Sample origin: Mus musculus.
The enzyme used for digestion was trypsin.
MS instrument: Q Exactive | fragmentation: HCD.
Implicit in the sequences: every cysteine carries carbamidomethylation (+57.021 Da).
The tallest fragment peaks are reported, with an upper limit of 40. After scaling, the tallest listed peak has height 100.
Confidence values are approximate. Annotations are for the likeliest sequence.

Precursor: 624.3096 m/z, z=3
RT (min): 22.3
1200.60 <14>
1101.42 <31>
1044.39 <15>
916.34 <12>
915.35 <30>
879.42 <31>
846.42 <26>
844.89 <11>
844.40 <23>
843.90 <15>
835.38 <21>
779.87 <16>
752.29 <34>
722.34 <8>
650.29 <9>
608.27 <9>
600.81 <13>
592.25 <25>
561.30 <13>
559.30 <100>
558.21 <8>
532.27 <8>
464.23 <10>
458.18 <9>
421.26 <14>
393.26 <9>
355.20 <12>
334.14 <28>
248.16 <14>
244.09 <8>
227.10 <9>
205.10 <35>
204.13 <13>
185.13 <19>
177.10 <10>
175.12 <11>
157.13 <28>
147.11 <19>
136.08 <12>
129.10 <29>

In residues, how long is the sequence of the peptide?
17 amino acid residues.

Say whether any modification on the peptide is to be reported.
Nope.

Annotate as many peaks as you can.
129.10 (y1-H2O), 147.11 (y1), 157.13 (a2), 185.13 (b2), 248.16 (y2), 355.20 (internal PEK), 464.23 (y4), 600.81 (y11++), 650.29 (y6), 722.34 (y13++), 779.87 (y14++), 835.38 (y15-NH3++), 843.90 (y15++), 844.40 (y15++ 13C), 846.42 (y8), 879.42 (y16++), 1200.60 (y11)

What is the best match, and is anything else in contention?
IAQDNEPEKPVADSETK
Probability: 99%
Other contenders: nothing close

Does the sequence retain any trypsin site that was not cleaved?
Count: 0.

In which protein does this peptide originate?
Excitatory amino acid transporter 1 (Slc1a3, P56564), residues 526 to 542.